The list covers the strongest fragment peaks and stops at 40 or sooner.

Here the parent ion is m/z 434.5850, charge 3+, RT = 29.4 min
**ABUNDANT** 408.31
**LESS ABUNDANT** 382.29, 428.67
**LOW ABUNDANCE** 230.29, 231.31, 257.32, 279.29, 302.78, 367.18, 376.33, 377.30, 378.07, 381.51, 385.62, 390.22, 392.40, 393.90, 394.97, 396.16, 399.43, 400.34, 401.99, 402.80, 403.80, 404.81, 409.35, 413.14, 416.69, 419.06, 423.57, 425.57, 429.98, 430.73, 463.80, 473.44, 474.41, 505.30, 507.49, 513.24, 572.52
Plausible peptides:
1. [TMT6plex]-C[Carbamidomethyl]GALASHK[TMT6plex], 90%
Modified residues: a TMT 6/10/11-plex tag on the N-terminus, carbamidomethylation on C1 and a TMT 6/10/11-plex tag on K8
Chemical formula: C50[13C]8H98N14[15N]2O15S
Mass error: +0.3 ppm
Intensity explained: 5%
Bond coverage: 2 of 7
From protein: Cytoplasmic tRNA 2-thiolation protein 1 (Ctu1, Q99J10)
Measured neutral mass: 1300.733 Da
Order not fixed by the main ion series: G2-H7
Peak assignments: {"376.33": "y1", "390.22": "b1", "377.30": "y1 13C"}

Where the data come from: Organism: Mus musculus. enzyme=trypsin. Fragmented by CID. Fragment m/z values are accurate only to about 0.5.